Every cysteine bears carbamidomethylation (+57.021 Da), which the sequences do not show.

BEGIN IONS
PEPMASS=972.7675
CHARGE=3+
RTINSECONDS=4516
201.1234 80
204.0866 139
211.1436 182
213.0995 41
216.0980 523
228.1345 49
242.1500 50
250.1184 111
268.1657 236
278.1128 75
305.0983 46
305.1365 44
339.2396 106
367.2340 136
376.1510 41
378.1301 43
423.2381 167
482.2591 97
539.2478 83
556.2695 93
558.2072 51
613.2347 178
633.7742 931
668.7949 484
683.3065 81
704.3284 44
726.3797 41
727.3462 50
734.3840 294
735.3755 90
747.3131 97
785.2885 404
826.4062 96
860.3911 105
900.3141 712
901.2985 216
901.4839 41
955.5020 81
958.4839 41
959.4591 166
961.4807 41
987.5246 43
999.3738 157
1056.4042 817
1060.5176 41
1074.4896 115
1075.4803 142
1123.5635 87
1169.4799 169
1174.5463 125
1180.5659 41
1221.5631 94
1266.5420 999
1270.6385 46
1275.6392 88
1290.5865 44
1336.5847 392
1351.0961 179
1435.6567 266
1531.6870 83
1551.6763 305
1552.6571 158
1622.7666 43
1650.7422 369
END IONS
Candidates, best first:
  SQPYDAYHLVDFDVPIGVN[Deamidated]GDCYDR, probability 90%
Chemical formula: C129H182N32O44S
Precursor mass error: +3.4 ppm
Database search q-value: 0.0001
Protein match: Complex I-49kD (PSYICH_LOCUS192, A0A9P0CHT5)
Residues: 307-331
Taxon: Psylliodes chrysocephalus
Identified fragments: 211.1436 [int(PI)], 216.0980 [b2], 268.1657 [int(PIG)], 367.2340 [int(VPIG)], 376.1510 [int(PYD)], 378.1301 [int(DFD)], 482.2591 [int(PIGVN[Deamidated])], 613.2347 [y4], 633.7742 [y11^2+], 683.3065 [y12^2+], 747.3131 [int(PYDAYH)], 785.2885 [y6], 900.3141 [y7], 959.4591 [b17^2+], 999.3738 [y8], 1056.4042 [y9], 1075.4803 [b9], 1169.4799 [y10], 1174.5463 [b10], 1266.5420 [y11], 1351.0961 [y23^2+], 1551.6763 [b13], 1650.7422 [b14]

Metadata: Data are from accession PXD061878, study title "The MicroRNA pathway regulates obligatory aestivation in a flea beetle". The sample originates from Psylliodes chrysocephalus. Experimental condition: material: whole body, adult females (pool of 4). Proteins were proteolysed with trypsin. Fragmentation by HCD; spectra measured on Q Exactive.